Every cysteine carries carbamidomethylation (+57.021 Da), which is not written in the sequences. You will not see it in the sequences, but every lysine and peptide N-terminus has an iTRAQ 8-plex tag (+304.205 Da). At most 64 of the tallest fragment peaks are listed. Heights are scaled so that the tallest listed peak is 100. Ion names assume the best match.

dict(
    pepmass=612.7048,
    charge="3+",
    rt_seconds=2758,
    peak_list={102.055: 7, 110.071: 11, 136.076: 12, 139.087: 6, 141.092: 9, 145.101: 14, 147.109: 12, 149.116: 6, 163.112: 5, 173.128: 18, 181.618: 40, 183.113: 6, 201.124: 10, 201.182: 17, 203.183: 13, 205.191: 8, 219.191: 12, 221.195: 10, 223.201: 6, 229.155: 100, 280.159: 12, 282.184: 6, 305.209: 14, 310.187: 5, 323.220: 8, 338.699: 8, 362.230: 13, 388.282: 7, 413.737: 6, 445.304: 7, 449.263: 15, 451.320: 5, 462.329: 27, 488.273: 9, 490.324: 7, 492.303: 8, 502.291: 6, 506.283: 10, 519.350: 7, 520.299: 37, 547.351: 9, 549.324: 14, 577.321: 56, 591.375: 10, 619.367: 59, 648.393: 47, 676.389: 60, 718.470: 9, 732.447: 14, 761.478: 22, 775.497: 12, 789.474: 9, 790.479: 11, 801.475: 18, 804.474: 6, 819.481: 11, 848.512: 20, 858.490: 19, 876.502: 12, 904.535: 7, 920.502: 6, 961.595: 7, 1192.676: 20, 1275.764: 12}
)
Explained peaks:
229.155 → y2
676.389 → b5
619.367 → internal-EGK
577.321 → b4
648.393 → a5
761.478 → a6
848.512 → a7
858.490 → b7-18
549.324 → a4
732.447 → internal-LEGK
305.209 → whole tag
362.230 → b1
876.502 → b7
506.283 → b3
718.470 → y4
488.273 → b3-18
789.474 → b6
102.055 → imm. E
804.474 → b11^2
Sequences that fit:
#1 GGSAVISLEGKPL (very strong)
Mods: only the fixed ones
Precursor mass error: -2.8 ppm
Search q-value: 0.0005
Order not shown by the fragments: G2-S3, L8-E9, G10-K11, P12-L13

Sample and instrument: The sample under study is from Capra hircus. The sample: strain: Anhui white goat; material: ovary; itraq mix: prepubertal and pubertal ovaries. The sample was digested using trypsin. The instrument was Q Exactive HF.